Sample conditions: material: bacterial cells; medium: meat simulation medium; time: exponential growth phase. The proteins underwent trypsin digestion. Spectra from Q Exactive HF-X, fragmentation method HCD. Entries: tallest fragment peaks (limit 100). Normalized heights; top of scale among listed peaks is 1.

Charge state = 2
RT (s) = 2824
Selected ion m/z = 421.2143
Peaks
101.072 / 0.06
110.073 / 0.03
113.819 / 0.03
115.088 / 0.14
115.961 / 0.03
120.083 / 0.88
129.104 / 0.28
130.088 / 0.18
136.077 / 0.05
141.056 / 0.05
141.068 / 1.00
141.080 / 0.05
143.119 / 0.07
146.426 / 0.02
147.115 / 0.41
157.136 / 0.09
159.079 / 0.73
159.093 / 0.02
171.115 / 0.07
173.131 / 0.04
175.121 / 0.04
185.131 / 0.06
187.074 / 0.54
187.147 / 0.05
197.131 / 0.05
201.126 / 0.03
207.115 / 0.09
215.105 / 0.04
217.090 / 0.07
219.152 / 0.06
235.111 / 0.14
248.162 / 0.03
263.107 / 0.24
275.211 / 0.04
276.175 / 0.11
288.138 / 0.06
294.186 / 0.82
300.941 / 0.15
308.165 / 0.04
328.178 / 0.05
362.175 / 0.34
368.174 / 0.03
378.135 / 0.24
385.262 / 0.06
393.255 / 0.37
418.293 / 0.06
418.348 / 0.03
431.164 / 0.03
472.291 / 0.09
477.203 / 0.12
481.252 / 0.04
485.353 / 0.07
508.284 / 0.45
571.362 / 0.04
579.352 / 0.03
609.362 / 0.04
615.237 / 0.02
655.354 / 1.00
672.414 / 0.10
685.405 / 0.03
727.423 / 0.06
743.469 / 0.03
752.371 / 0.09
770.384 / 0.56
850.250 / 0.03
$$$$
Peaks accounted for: 147.115 is y1 +K; 294.186 is y2 +F; 393.255 is y3 +V; 508.284 is y4 +D; 655.354 is y5 +F; 328.178 is y5^2; 770.384 is y6 +D; 187.074 is b2 +AD; 129.104 is y1-H2O; 130.088 is y1-NH3; 276.175 is y2-H2O; 752.371 is y6-H2O; 431.164 is b4-H2O; 159.079 is a2; 215.105 is int. DV; 235.111 is int. DF-CO; 263.107 is int. DF; 362.175 is int. FDV; 378.135 is int. DFD; 477.203 is int. DFDV; 120.083 is Imm-F
Suggested sequence: ADFDVFK, probability 99%
PTMs: none
Precursor error: +14.6 ppm
Share of listed intensity explained: 70%
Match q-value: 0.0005
From protein: Cell division protein FtsZ (ftsZ, A0AAW8R9A9)
Species: Carnobacterium divergens
Order not fixed by the main ion series: none